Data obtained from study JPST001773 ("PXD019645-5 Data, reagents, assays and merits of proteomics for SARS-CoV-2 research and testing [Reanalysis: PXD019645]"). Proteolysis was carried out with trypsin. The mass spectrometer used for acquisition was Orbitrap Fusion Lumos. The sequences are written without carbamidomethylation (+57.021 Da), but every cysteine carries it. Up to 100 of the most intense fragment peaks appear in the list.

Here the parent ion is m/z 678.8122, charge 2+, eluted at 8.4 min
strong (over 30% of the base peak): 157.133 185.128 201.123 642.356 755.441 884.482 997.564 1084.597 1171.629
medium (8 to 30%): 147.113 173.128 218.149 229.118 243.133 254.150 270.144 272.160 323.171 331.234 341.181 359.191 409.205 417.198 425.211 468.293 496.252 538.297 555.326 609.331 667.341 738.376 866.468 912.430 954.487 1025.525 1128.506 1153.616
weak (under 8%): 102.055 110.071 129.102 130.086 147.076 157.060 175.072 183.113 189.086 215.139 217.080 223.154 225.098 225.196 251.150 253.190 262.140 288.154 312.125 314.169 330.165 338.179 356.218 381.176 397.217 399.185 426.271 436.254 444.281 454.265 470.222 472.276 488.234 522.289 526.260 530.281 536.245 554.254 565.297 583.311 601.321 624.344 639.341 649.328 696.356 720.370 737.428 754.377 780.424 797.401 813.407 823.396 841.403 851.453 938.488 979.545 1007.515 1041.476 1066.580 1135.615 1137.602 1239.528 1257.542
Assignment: VESEDTSSLFDK
Match probability: 0.90
Modified residues: none; Formula: C57H89N13O25; Backbone bonds with an ion: 10 of 11; Precursor neutral mass: 1355.610 Da
Peak annotations: a(2) (201.123), y(10) (1128.506), b(2) (229.118), y(1) (147.113), y(8) (912.430), y(3) (409.205), y(6) (696.356), y(7) (797.401), y(9) (1041.476), y(1)-17 (130.086), a(3) (288.154), y(11) (1257.542), y(1)-18 (129.102), y(2) (262.140), imm. E (102.055), y(11)-18 (1239.528), y(4) (522.289)